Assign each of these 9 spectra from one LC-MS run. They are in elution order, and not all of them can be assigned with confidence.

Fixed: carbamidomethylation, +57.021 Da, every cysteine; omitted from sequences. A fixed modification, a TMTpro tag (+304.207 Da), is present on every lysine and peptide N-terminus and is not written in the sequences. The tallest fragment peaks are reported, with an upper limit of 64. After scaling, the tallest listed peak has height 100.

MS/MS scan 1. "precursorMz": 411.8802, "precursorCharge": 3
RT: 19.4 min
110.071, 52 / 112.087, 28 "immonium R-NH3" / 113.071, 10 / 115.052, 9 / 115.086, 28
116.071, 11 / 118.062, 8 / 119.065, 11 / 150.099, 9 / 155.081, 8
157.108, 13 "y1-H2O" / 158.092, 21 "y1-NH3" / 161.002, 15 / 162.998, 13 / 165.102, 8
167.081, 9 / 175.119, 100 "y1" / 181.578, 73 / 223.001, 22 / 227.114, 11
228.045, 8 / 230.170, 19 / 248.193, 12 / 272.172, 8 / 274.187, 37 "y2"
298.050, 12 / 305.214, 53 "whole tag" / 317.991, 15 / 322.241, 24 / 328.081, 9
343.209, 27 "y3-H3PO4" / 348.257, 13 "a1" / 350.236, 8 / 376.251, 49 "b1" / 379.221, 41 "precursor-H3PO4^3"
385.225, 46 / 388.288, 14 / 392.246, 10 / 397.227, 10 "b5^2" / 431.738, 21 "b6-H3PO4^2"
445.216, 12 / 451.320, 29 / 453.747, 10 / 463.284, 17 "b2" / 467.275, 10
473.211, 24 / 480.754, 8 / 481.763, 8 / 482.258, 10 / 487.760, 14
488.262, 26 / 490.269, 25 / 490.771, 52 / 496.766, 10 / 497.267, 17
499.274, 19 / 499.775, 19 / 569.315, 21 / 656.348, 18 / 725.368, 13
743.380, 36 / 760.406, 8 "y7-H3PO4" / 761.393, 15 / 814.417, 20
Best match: ASSSRS(ph)VR
Conf.: 98%
Chemical formula: C40[13C]7H86N15[15N]2O19P | Monoisotopic mass: 1232.6199 Da | Bonds covered: 5 of 7

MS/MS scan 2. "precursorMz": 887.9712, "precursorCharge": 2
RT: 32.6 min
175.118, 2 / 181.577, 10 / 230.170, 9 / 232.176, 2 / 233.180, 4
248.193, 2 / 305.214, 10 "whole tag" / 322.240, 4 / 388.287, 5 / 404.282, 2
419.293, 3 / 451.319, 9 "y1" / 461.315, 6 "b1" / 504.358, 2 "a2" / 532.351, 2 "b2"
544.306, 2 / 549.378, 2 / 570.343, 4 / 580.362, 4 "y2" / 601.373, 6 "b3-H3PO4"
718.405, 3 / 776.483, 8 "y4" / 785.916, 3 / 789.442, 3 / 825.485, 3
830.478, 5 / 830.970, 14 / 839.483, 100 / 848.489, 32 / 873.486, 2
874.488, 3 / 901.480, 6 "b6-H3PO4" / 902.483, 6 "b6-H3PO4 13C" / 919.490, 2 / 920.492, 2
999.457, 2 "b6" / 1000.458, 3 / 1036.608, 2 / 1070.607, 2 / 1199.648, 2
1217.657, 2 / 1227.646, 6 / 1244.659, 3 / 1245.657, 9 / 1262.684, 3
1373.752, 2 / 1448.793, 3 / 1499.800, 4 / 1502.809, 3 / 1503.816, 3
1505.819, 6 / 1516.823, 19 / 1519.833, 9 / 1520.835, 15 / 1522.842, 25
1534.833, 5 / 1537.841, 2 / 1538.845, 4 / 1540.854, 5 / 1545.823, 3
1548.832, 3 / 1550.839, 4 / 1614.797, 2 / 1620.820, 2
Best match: RAS(ph)NGEPVEK
Conf.: 90%
Chemical formula: C60[13C]14H126N17[15N]4O26P | Monoisotopic mass: 1773.9272 Da | Bonds covered: 5 of 9

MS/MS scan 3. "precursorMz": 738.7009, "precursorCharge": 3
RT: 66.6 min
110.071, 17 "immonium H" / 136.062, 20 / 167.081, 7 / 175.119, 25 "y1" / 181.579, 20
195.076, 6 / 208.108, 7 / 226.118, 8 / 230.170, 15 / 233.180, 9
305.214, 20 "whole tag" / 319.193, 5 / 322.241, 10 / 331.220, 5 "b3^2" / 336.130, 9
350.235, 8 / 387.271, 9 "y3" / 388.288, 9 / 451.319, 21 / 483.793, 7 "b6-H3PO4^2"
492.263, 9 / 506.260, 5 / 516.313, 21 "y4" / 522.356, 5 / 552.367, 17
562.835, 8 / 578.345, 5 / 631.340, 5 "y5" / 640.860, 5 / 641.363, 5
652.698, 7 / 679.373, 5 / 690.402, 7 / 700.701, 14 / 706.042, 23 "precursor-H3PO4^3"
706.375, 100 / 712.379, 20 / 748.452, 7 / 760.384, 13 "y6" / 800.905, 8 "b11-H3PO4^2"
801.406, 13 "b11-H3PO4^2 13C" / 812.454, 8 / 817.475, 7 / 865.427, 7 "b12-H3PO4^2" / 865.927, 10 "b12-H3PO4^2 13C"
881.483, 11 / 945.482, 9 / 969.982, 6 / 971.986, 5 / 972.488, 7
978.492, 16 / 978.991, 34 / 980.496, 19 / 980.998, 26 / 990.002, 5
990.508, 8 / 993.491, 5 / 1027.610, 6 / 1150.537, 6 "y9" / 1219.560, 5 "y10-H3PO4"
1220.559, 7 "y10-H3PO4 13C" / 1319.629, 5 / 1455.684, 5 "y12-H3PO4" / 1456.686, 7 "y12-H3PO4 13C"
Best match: SIRHVS(ph)FQDEDEIVR
Conf.: 99%
Chemical formula: C86[13C]7H150N25[15N]2O33P | Monoisotopic mass: 2213.0803 Da | Bonds covered: 7 of 14

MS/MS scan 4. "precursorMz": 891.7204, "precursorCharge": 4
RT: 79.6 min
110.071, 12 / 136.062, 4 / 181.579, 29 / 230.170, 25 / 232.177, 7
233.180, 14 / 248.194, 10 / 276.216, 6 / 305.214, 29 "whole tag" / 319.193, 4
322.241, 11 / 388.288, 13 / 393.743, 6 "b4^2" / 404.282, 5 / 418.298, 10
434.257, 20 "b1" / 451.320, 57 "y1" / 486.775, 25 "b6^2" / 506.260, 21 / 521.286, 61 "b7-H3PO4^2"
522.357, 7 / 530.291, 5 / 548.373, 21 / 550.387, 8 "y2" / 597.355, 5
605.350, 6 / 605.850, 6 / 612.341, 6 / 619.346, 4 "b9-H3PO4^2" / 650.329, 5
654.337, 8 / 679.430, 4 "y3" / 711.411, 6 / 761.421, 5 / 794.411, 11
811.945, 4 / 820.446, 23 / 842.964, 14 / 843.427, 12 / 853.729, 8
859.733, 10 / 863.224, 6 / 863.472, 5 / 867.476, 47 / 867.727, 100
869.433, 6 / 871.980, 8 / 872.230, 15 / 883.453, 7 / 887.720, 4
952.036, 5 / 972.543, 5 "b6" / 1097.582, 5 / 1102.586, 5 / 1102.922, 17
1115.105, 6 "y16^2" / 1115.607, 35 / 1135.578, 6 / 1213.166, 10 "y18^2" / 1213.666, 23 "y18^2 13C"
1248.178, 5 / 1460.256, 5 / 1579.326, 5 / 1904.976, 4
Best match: EPVRADS(ph)PVPTEQLPRTELEQQEVK
Conf.: 90%
Chemical formula: C139[13C]14H254N37[15N]4O53P | Monoisotopic mass: 3562.8529 Da | Bonds covered: 8 of 24

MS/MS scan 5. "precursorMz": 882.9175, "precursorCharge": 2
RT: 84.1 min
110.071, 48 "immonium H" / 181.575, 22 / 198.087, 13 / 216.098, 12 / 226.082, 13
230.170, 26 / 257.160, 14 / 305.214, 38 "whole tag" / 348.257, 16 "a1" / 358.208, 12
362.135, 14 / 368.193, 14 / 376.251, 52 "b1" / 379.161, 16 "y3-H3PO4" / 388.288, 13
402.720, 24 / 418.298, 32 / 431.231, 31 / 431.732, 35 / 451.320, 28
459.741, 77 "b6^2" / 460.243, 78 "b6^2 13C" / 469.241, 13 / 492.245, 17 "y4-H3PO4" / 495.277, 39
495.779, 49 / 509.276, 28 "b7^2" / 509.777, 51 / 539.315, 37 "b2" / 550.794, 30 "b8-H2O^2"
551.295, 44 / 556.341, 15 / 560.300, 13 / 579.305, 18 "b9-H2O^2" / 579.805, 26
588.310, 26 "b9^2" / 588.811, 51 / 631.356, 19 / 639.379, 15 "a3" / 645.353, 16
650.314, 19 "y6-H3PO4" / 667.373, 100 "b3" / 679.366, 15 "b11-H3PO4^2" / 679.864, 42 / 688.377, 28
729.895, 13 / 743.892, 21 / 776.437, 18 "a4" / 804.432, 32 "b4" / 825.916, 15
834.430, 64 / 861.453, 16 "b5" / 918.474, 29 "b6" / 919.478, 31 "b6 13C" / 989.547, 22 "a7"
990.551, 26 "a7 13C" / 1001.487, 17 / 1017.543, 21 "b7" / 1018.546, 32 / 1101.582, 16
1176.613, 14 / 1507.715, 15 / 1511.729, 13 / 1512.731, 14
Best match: AYQHGGVTGLS(ph)QY
Conf.: 90%
Alternatives: AYQHGGVT(ph)GLSQY, probability 5%
Chemical formula: C69[13C]7H115N18[15N]2O26P | Monoisotopic mass: 1763.8205 Da | Bonds covered: 8 of 12

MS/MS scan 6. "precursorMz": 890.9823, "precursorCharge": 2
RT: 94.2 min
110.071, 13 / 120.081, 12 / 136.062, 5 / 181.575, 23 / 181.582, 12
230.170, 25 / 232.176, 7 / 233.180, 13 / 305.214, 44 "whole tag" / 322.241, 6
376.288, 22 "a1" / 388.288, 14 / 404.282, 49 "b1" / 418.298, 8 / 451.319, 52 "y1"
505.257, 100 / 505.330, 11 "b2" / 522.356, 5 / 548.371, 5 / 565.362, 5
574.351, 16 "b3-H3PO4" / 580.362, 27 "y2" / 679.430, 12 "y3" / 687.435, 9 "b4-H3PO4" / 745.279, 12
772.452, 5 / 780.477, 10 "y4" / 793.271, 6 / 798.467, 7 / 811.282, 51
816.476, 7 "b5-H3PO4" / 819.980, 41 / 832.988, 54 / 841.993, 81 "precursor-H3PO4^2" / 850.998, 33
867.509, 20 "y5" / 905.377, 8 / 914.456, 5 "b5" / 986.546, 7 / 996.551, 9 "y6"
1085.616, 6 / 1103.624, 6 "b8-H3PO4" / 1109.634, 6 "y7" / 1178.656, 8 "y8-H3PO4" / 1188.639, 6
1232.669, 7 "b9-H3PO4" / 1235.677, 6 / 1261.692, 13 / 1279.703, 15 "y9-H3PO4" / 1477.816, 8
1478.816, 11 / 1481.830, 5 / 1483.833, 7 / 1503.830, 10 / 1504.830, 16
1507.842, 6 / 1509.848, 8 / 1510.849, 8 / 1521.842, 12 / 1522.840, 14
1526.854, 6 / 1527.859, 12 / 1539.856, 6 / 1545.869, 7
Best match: VTS(ph)LESTVEK
Conf.: 99%
Chemical formula: C62[13C]14H132N13[15N]4O28P | Monoisotopic mass: 1779.9516 Da | Bonds covered: 9 of 9

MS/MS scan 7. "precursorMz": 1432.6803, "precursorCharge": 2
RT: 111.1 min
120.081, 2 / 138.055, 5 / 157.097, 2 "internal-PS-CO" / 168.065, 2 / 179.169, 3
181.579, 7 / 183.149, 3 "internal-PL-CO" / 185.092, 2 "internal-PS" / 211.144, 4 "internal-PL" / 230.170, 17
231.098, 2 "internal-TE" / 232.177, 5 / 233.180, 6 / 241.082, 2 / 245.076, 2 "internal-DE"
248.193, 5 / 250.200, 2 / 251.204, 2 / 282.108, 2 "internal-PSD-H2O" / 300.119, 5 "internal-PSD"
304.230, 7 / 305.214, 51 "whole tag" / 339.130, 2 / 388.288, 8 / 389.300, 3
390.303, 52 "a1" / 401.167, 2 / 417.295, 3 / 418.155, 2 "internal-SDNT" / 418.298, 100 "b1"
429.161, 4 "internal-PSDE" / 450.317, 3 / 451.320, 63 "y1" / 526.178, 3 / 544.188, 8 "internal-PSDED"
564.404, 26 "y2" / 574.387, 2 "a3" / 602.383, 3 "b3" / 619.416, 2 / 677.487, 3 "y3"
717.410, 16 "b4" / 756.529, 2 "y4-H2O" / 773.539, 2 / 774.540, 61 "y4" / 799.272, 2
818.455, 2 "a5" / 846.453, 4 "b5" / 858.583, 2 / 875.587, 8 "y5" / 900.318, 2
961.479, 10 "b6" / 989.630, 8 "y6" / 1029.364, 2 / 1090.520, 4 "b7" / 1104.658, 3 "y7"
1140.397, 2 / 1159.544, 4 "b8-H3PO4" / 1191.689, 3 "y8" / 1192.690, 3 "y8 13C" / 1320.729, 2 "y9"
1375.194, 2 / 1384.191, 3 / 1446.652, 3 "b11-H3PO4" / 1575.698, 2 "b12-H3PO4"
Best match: LPSDEDES(ph)GTEESDNTPLLK
Conf.: 70%
Alternatives: LPSDEDESGT(ph)EESDNTPLLK, probability 25%

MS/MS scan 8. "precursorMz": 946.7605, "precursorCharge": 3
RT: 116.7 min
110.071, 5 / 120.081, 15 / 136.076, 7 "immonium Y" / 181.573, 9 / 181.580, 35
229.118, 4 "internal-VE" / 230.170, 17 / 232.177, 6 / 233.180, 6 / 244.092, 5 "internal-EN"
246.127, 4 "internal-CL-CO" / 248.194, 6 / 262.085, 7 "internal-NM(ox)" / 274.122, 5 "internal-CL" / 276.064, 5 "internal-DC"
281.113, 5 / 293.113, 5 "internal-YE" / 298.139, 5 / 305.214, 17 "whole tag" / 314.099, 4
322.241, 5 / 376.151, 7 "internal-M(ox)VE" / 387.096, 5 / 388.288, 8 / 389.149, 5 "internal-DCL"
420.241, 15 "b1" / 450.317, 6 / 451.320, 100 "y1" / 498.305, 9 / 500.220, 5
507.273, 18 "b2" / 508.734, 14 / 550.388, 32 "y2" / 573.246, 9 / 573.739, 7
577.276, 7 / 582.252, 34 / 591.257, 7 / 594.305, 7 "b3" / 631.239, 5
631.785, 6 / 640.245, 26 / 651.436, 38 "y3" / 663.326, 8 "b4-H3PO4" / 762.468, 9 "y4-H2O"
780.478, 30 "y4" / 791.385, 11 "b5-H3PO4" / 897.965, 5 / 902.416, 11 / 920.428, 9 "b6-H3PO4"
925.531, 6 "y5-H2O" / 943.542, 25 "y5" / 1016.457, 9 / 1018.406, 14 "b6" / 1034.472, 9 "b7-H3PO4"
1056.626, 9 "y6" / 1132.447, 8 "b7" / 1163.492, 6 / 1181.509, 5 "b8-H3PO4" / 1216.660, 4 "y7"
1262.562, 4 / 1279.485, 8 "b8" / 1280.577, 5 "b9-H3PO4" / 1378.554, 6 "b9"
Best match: DSSS(ph)QENM(ox)VEDCLYETVK
Conf.: 95%
Chemical formula: C102[13C]14H187N24[15N]4O47PS2 | Monoisotopic mass: 2837.2634 Da | Bonds covered: 14 of 17

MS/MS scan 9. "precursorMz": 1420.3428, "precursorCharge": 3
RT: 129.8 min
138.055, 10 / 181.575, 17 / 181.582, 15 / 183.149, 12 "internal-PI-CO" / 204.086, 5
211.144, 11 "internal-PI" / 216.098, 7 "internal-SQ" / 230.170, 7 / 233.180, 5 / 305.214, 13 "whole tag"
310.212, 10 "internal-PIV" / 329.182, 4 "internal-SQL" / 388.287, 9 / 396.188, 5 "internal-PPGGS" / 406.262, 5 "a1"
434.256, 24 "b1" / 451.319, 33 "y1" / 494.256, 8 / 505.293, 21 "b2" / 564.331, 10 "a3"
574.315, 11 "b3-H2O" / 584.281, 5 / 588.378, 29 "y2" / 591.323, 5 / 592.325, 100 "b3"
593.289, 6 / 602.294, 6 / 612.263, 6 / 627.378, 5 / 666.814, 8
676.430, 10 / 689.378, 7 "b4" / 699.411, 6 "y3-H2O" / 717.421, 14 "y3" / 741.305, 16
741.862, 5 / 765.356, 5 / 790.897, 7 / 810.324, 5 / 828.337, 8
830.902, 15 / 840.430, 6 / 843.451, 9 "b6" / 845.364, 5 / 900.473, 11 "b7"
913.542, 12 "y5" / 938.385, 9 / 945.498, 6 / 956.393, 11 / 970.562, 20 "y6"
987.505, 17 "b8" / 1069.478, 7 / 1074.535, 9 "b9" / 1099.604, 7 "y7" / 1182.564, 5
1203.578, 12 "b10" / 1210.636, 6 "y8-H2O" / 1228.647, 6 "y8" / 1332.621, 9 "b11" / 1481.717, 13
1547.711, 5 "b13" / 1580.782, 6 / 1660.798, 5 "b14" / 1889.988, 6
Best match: EASPPGGSSEESQLLISAEPIVVS(ph)S(ph)DEEGPVEHK
Conf.: 40%
Alternatives: EASPPGGSSEESQLLIS(ph)AEPIVVS(ph)SDEEGPVEHK, probability 35%; EASPPGGSSEESQLLIS(ph)AEPIVVSS(ph)DEEGPVEHK, probability 25%

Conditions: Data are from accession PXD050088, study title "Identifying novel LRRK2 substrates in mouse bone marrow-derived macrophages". In terms of species, the sample is from Mus musculus. The study asks how the Parkinson's disease-linked LRRK2 G2019S variant, and a kinase-dead D1994A mutant, change LRRK2 substrate phosphorylation in mouse bone marrow-derived macrophages after lysosomal damage. Wild-type and mutant macrophages, untreated or treated with LLOMe, were compared by TMTpro 16-plex proteomics and phosphoproteomics with four replicates per condition. The sample was digested using trypsin. Acquisition: HCD on Orbitrap Eclipse.